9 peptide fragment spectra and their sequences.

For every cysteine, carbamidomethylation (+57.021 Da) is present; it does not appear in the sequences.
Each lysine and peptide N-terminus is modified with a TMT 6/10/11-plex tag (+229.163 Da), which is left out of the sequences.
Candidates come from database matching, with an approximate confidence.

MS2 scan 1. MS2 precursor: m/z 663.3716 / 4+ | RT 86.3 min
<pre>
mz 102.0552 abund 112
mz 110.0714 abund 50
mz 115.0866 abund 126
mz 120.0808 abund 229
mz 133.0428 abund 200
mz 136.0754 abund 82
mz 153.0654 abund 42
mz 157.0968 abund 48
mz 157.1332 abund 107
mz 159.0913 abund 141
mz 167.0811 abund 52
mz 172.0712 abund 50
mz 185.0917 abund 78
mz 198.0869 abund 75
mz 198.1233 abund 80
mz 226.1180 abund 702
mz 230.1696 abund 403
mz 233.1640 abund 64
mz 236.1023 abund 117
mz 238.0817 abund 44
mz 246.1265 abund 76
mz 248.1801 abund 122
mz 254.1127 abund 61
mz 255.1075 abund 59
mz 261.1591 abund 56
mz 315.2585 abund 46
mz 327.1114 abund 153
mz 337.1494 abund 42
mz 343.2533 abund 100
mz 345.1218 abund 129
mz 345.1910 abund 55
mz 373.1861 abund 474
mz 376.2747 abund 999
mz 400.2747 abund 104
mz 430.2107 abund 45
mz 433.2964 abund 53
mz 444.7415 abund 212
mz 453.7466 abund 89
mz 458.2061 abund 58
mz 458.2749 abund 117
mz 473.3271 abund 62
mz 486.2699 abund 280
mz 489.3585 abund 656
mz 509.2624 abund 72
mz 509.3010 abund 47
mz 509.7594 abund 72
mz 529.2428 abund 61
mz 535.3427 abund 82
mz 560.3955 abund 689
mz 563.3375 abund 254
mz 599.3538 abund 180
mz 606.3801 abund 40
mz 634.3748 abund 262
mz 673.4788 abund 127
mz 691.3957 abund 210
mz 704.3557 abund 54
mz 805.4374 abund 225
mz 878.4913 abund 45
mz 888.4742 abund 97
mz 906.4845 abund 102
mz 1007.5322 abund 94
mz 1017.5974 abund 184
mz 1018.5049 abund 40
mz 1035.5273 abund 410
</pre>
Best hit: LGYAGNTEPQFIIPSCIAIK 99%
Error: -1.2 ppm
Ions assigned: 102.0552 (E immonium), 120.0808 (F immonium), 133.0428 (C(cam) immonium), 136.0754 (Y immonium), 157.0968 (internal PS-CO), 167.0811 (internal PS-H2O), 172.0712 (internal GN), 185.0917 (internal PS), 198.1233 (internal PQ-CO), 226.1180 (internal PQ), 230.1696 (whole tag), 233.1640 (internal FI-CO), 261.1591 (internal FI), 315.2585 (a1), 327.1114 (internal PSC-H2O), 343.2533 (b1), 345.1218 (internal PSC), 373.1861 (internal PQF), 376.2747 (y1), 400.2747 (b2), 458.2061 (internal IPSC), 486.2699 (internal PQFI), 489.3585 (y2), 509.3010 (y7 2+), 529.2428 (internal PSCIA), 535.3427 (a3), 560.3955 (y3), 563.3375 (b3), 599.3538 (internal PQFII), 606.3801 (a4), 634.3748 (b4), 673.4788 (y4), 691.3957 (b5), 805.4374 (b6), 878.4913 (a7), 888.4742 (b7-H2O), 906.4845 (b7), 1007.5322 (a8), 1017.5974 (y7), 1018.5049 (b8-NH3), 1035.5273 (b8)

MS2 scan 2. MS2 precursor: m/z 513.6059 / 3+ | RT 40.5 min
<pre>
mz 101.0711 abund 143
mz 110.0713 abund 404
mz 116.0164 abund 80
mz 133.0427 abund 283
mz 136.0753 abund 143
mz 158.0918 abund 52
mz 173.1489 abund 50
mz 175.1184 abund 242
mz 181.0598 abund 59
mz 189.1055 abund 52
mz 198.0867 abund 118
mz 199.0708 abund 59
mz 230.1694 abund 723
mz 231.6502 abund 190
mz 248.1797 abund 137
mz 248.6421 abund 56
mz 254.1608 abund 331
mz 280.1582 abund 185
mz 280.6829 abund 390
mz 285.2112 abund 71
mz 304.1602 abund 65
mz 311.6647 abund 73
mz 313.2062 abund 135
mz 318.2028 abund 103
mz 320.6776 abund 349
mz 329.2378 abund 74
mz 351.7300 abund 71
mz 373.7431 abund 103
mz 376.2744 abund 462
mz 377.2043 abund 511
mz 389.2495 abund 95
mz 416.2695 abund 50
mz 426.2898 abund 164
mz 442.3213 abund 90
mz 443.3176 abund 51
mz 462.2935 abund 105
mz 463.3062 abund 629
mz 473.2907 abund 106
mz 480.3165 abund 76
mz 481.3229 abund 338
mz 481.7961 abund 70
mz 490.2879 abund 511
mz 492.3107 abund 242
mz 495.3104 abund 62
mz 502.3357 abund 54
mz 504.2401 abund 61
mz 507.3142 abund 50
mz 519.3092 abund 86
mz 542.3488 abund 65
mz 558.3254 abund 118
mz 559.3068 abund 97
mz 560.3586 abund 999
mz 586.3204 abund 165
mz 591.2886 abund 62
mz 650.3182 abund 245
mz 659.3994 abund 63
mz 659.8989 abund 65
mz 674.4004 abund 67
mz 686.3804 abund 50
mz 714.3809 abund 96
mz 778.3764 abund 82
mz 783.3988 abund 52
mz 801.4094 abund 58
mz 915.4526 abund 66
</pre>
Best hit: M[Oxidation]LCQSNPSK 99%
Error: -2.6 ppm
Ions assigned: 101.0711 (Q immonium), 133.0427 (C(cam) immonium), 230.1694 (whole tag), 280.6829 (y3 2+), 376.2744 (y1), 377.2043 (b1), 426.2898 (b2-CH4SO), 462.2935 (a2), 463.3062 (y2), 490.2879 (b2), 542.3488 (y3-H2O), 560.3586 (y3), 586.3204 (b3-CH4SO), 650.3182 (b3), 674.4004 (y4), 714.3809 (b4-CH4SO), 778.3764 (b4), 801.4094 (b5-CH4SO), 915.4526 (b6-CH4SO)

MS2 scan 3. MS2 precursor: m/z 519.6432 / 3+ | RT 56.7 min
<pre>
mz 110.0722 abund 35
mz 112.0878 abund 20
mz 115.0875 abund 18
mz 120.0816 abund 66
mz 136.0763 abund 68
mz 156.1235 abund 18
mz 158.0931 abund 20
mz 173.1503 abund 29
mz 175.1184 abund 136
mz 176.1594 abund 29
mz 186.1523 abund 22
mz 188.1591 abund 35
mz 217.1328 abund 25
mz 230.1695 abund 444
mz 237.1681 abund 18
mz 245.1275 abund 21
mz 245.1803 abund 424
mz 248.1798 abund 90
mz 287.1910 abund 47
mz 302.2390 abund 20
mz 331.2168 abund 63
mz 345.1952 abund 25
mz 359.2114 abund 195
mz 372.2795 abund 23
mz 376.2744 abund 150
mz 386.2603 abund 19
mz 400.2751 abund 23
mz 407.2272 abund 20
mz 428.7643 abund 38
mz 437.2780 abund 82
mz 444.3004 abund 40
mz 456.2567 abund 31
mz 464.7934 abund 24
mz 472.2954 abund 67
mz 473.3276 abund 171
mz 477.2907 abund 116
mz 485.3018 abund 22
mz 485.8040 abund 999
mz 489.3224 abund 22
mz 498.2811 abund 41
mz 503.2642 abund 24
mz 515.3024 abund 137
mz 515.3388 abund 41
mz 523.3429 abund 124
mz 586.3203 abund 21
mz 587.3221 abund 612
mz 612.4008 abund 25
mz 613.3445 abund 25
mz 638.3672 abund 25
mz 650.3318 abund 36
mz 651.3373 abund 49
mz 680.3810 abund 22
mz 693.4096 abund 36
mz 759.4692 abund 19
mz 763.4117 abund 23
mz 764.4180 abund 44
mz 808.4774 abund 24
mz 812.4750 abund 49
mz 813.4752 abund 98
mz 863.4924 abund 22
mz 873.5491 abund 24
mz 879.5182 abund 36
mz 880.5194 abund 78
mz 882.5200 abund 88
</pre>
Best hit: EIDPPFRPK 99%
Error: -3.2 ppm
Ions assigned: 112.0878 (R-NH3 immonium), 120.0816 (F immonium), 217.1328 (internal PF-CO), 230.1695 (whole tag), 237.1681 (y2 2+), 245.1275 (internal PF), 331.2168 (a1), 359.2114 (b1), 376.2744 (y1), 428.7643 (y5-NH3 2+), 437.2780 (y5 2+), 444.3004 (a2), 472.2954 (b2), 473.3276 (y2), 477.2907 (y6-NH3 2+), 485.8040 (y6 2+), 498.2811 (internal PPFR), 587.3221 (b3), 612.4008 (y3-NH3), 759.4692 (y4-NH3), 763.4117 (b5-H2O), 873.5491 (y5)

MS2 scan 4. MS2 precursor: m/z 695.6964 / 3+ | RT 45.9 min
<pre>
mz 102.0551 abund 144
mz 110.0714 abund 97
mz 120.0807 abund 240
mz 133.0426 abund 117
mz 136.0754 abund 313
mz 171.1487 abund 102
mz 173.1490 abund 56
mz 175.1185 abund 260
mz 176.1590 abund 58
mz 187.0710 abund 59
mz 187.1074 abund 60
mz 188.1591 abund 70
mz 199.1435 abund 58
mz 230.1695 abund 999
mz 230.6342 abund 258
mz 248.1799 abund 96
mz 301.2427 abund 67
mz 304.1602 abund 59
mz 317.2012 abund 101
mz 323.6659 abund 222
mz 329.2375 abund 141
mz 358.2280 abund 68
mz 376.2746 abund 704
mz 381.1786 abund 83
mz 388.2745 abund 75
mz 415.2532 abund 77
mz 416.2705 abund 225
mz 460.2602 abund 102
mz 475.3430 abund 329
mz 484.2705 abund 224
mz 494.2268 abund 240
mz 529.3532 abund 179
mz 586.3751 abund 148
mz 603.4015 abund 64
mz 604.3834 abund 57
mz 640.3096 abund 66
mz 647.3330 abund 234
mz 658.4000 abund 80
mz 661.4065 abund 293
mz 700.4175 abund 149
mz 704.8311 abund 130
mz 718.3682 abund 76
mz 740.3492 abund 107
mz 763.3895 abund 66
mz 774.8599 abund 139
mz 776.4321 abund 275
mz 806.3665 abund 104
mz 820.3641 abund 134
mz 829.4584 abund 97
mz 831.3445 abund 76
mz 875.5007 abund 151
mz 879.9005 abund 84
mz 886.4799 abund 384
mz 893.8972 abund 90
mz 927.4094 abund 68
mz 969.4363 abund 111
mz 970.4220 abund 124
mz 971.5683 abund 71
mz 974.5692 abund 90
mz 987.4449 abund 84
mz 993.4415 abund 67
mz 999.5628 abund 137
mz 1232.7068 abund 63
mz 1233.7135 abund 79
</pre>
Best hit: VSLGNEGLVPEDADRER 99%
Error: -1.3 ppm
Ions assigned: 102.0551 (E immonium), 175.1185 (y1), 230.1695 (whole tag), 230.6342 (y3 2+), 301.2427 (a1), 304.1602 (y2), 323.6659 (y5 2+), 329.2375 (b1), 381.1786 (y6 2+), 388.2745 (a2), 416.2705 (b2), 460.2602 (y3), 494.2268 (y8 2+), 529.3532 (b3), 586.3751 (b4), 700.4175 (b5), 829.4584 (b6), 886.4799 (b7), 969.4363 (y8-H2O), 970.4220 (y8-NH3), 971.5683 (a8), 987.4449 (y8), 999.5628 (b8)

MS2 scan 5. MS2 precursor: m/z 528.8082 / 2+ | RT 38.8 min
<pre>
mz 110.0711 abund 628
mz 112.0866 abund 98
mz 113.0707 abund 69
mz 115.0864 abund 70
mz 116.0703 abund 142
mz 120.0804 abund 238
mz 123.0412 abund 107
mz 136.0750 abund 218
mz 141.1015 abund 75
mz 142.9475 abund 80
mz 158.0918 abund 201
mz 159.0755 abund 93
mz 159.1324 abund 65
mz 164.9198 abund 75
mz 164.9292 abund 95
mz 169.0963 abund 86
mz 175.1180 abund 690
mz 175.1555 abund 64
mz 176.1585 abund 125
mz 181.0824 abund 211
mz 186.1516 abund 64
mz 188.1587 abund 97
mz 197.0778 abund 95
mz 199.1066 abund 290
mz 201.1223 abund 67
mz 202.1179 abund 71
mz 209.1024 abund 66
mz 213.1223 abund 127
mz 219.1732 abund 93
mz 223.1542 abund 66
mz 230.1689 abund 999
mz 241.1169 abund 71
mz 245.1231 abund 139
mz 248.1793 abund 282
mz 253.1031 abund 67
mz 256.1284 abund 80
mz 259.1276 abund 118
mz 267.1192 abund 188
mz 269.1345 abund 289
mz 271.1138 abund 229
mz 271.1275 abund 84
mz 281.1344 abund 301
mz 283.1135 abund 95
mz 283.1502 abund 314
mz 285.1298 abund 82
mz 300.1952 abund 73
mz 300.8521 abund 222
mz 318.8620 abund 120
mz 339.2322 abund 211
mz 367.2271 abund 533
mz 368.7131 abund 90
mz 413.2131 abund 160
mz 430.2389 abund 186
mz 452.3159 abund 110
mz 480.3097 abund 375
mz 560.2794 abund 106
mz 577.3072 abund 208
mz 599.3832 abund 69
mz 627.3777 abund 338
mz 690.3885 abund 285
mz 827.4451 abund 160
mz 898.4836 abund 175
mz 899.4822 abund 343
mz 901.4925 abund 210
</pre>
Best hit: HIFPASR 85%
Error: -5.7 ppm
Ions assigned: 110.0711 (H immonium), 112.0866 (R-NH3 immonium), 120.0804 (F immonium), 158.0918 (y1-NH3), 175.1180 (y1), 230.1689 (whole tag), 245.1231 (y2-NH3), 256.1284 (internal PAS), 339.2322 (a1), 367.2271 (b1), 413.2131 (y4-NH3), 430.2389 (y4), 452.3159 (a2), 480.3097 (b2), 560.2794 (y5-NH3), 577.3072 (y5), 599.3832 (a3), 627.3777 (b3), 690.3885 (y6)

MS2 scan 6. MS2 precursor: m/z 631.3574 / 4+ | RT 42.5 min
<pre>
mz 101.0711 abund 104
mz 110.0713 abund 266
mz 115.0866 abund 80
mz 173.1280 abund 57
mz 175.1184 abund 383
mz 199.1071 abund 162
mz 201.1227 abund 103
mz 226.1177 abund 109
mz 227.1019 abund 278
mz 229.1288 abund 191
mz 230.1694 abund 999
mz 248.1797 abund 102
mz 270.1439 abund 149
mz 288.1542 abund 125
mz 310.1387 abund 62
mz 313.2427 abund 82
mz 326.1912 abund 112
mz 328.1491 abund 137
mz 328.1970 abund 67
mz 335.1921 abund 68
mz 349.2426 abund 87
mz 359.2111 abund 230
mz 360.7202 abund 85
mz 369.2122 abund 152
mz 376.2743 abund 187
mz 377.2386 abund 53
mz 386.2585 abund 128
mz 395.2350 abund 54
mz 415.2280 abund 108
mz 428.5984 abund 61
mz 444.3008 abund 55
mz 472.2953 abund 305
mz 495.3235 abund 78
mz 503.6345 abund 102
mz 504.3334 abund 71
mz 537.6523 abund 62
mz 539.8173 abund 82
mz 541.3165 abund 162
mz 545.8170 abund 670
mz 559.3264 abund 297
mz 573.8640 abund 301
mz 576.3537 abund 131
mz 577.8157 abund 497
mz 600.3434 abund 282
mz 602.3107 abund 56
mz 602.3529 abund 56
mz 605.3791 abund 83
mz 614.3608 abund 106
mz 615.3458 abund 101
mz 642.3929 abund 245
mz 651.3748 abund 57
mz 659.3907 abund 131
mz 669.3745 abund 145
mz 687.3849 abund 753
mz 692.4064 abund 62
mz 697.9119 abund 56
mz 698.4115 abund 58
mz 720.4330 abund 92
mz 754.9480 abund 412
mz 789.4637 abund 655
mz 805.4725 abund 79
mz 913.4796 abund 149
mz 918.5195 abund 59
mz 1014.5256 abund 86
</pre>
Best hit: EISQPETPQHKPSTQK 99%
Error: -4.1 ppm
Ions assigned: 101.0711 (Q immonium), 110.0713 (H immonium), 173.1280 (internal IS-CO), 199.1071 (internal TP), 201.1227 (internal IS), 226.1177 (internal QP), 227.1019 (internal PE), 230.1694 (whole tag), 310.1387 (internal PET-H2O), 328.1491 (internal PET), 359.2111 (b1), 376.2743 (y1), 395.2350 (y5 2+), 428.5984 (y7 3+), 444.3008 (a2), 472.2953 (b2), 495.3235 (internal HK), 503.6345 (y9 3+), 504.3334 (y2), 541.3165 (b3-H2O), 559.3264 (b3), 573.8640 (y6 2+), 605.3791 (y3), 642.3929 (y7 2+), 659.3907 (a4), 669.3745 (b4-H2O), 687.3849 (b4), 692.4064 (y4), 697.9119 (y8-NH3 2+), 698.4115 (y8-NH3 2+ isotope), 720.4330 (internal PQHK), 754.9480 (y9 2+), 789.4637 (y5), 805.4725 (y10 2+), 913.4796 (b6), 918.5195 (y12 2+), 1014.5256 (b7)

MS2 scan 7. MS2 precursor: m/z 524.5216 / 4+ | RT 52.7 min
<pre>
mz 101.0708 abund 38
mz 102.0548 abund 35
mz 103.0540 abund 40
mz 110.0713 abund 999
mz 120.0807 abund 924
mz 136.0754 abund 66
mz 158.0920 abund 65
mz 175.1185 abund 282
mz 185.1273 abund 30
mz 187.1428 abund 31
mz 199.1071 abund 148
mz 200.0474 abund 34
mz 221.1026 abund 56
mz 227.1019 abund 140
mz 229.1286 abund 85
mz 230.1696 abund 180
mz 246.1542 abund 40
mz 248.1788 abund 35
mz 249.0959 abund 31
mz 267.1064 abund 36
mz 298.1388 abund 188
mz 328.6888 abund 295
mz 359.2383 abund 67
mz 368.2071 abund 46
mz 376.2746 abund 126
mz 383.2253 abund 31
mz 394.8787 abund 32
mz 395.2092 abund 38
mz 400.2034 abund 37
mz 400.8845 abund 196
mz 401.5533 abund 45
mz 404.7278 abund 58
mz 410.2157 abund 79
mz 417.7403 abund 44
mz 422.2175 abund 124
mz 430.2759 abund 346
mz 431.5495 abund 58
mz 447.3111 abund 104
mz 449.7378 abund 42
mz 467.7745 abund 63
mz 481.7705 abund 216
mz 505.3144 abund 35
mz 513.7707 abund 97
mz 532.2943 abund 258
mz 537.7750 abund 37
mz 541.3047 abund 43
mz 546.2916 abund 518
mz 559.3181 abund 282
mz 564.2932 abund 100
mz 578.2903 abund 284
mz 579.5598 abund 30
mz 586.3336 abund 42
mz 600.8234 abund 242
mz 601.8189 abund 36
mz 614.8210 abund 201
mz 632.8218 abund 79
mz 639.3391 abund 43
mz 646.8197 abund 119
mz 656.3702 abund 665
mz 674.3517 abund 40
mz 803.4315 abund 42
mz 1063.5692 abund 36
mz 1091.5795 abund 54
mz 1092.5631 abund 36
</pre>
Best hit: M[Oxidation]RHEVQEHFPEALAR 99%
Error: -2.8 ppm
Ions assigned: 101.0708 (Q immonium), 102.0548 (E immonium), 110.0713 (H immonium), 120.0807 (F immonium), 158.0920 (y1-NH3), 175.1185 (y1), 185.1273 (internal AL), 199.1071 (internal PE-CO), 227.1019 (internal PE), 229.1286 (y2-NH3), 230.1696 (whole tag), 246.1542 (y2), 249.0959 (internal HE-H2O), 267.1064 (internal HE), 298.1388 (internal PEA), 328.6888 (y6 2+), 359.2383 (y3), 400.2034 (b4 2+), 430.2759 (y4), 431.5495 (b8 3+), 449.7378 (b5 2+), 505.3144 (a2), 513.7707 (b6 2+), 541.3047 (y5-H2O), 559.3181 (y5), 578.2903 (b7 2+), 639.3391 (y6-NH3), 646.8197 (b8 2+), 656.3702 (y6), 803.4315 (y7), 1091.5795 (b7-CH4SO)

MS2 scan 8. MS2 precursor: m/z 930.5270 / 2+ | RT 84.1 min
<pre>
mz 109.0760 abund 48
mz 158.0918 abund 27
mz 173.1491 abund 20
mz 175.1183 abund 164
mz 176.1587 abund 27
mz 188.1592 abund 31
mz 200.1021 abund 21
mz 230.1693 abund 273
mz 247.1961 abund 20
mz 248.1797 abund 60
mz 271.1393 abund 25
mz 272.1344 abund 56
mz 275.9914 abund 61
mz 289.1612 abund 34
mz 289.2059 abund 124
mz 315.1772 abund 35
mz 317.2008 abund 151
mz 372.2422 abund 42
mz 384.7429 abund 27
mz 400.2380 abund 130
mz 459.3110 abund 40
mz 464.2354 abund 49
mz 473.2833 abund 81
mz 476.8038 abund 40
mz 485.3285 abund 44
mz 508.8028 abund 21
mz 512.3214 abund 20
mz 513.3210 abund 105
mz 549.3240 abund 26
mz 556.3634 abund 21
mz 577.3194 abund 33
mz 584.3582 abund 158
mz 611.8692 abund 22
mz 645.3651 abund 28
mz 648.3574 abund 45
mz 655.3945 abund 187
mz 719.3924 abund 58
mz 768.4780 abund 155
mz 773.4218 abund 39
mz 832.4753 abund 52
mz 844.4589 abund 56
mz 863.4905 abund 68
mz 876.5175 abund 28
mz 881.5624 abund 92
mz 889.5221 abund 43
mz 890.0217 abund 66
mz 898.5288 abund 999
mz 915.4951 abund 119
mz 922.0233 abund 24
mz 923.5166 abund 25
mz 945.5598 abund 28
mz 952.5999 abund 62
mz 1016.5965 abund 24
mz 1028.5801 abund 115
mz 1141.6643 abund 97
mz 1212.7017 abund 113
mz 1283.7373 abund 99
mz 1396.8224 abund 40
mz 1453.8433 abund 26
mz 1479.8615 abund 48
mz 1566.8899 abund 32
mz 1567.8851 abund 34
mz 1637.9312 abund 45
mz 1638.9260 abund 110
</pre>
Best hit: SM[Oxidation]LAALIAAQATALNR 99%
Error: -5.8 ppm
Ions assigned: 158.0918 (y1-NH3), 175.1183 (y1), 230.1693 (whole tag), 271.1393 (internal AAQ), 272.1344 (y2-NH3), 289.1612 (y2), 289.2059 (a1), 317.2008 (b1), 400.2380 (b2-CH4SO), 464.2354 (b2), 473.2833 (y4), 513.3210 (b3-CH4SO), 549.3240 (a3), 577.3194 (b3), 584.3582 (b4-CH4SO), 645.3651 (y6), 648.3574 (b4), 655.3945 (b5-CH4SO), 719.3924 (b5), 768.4780 (b6-CH4SO), 773.4218 (y7), 832.4753 (b6), 844.4589 (y8), 881.5624 (b7-CH4SO), 898.5288 (precursor-CH4SO 2+), 915.4951 (y9), 922.0233 (precursor-NH3 2+), 945.5598 (b7), 952.5999 (b8-CH4SO), 1016.5965 (b8), 1028.5801 (y10), 1141.6643 (y11), 1212.7017 (y12), 1283.7373 (y13), 1396.8224 (y14), 1479.8615 (y15-CH4SO)

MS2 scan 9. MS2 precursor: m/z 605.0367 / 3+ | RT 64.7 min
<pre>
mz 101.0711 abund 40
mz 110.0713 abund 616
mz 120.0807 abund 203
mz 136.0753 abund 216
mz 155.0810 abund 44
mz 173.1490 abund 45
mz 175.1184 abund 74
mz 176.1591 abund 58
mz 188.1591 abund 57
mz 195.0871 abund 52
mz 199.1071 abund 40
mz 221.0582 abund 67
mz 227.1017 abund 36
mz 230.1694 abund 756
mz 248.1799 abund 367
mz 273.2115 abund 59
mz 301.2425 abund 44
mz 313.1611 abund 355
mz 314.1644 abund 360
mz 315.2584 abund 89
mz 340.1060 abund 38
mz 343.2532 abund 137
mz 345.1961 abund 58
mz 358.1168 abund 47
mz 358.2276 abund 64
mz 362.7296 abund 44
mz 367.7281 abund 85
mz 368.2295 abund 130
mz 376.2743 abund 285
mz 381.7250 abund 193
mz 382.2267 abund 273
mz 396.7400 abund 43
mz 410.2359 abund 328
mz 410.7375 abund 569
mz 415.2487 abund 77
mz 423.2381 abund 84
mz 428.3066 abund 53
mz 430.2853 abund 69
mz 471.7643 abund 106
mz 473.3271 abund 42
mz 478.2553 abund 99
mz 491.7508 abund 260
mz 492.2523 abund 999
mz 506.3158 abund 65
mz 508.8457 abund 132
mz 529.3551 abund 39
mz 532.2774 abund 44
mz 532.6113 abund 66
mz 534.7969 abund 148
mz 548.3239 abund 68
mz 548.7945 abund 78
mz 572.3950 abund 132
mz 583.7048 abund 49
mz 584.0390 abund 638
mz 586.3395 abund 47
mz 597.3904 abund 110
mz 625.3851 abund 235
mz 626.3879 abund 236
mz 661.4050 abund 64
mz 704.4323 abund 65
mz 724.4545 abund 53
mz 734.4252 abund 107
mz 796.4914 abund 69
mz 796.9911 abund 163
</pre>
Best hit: VVPQAVM[Oxidation]ATVPVK 90%
Error: -3.6 ppm
Ions assigned: 101.0711 (Q immonium), 230.1694 (whole tag), 301.2425 (a1), 376.2743 (y1), 428.3066 (b2), 572.3950 (y3), 583.7048 (precursor-CH4SO 3+), 724.4545 (b5), 734.4252 (y12-NH3 2+)

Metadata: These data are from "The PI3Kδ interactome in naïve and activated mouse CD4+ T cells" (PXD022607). The sample was sourced from Mus musculus. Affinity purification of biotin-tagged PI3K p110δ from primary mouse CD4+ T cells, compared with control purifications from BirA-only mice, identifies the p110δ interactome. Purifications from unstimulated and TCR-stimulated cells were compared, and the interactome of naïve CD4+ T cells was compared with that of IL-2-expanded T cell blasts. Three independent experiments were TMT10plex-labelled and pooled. Enzymatic digestion was performed using trypsin. Spectra from Q Exactive Plus, fragmentation method HCD.